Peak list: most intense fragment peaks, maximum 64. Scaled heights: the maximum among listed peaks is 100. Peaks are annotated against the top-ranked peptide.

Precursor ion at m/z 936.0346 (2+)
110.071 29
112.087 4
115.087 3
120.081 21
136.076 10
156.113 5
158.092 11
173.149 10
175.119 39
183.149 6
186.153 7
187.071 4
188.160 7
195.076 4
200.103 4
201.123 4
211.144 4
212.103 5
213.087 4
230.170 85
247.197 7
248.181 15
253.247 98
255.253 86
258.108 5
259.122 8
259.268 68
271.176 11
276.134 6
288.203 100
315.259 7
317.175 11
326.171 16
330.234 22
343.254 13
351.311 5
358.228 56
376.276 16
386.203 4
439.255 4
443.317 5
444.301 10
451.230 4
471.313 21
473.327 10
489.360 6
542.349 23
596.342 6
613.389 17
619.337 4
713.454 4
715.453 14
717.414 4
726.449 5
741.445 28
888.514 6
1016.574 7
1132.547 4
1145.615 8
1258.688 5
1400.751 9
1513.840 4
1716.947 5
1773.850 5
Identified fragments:
immonium R-NH3	112.087
immonium F	120.081
y1-NH3	158.092
y1	175.119
tag ion	230.170
y2-NH3	271.176
y2	288.203
PLD internal	326.171
a1	330.234
b1	358.228
y3-NH3	386.203
IPLD internal	439.255
a2	443.317
b2	471.313
b3	542.349
y5-NH3	596.342
b4	613.389
a5	713.454
y6	726.449
b5	741.445
b6	888.514
b7	1016.574
b8	1145.615
b9	1258.688
y12	1400.751
y13	1513.840
Candidates: {"(tmt)-QIAAQFQEIPLDLR": "confident, 99%"}
PTMs: a TMT 6/10/11-plex tag on the N-terminus | Molecular formula: C82[13C]4H140N21[15N]O24 | Calculated mass: 1870.0515 Da | Mass error: +1.7 ppm | Backbone bonds with an ion: 11 of 13 | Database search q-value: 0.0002 | Neutral mass: 1870.055 Da

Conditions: The sample is from Lathyrus oleraceus subsp. oleraceus. Sample details: material: seed protein isolate. The proteins underwent trypsin digestion. Mass spectrometer used: Q Exactive.